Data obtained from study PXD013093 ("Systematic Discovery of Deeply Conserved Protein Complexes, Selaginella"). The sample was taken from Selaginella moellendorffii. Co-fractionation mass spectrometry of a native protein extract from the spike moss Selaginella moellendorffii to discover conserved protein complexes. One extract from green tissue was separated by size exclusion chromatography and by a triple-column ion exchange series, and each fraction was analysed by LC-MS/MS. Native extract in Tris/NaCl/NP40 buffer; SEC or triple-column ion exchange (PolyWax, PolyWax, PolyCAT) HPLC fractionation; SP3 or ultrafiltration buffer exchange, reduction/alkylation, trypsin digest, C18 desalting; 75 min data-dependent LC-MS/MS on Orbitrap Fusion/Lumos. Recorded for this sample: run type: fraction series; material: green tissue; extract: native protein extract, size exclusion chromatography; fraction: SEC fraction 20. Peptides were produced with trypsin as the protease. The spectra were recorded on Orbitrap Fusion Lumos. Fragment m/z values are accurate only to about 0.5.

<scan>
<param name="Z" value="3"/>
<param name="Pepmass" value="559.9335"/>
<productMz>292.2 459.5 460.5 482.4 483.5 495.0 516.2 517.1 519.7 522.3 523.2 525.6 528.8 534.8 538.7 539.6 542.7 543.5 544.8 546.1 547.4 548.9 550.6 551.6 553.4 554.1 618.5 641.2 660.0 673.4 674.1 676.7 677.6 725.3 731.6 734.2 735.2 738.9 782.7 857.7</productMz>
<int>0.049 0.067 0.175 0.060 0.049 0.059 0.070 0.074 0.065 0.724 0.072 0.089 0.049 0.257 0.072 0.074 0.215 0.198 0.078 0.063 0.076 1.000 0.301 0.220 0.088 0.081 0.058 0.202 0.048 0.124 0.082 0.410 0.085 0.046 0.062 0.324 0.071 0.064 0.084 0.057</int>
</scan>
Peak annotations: 459.5 y(7)(2+), 495.0 y(8)(2+), 554.1 p-H2O(3+), 618.5 y(5), 641.2 y(10)(2+), 673.4 b(6)-NH3, 676.7 y(11)(2+), 731.6 y(6), 734.2 y(12)(2+), 782.7 y(13)(2+)
Candidates, best first:
#1 NPDAYEAWLDEAKR [very high]
PTMs: none
Elemental formula: C74H108N20O25
Calculated monoisotopic mass: 1676.7794 Da
Matched intensity: 24%
Neutral mass: 1676.779 Da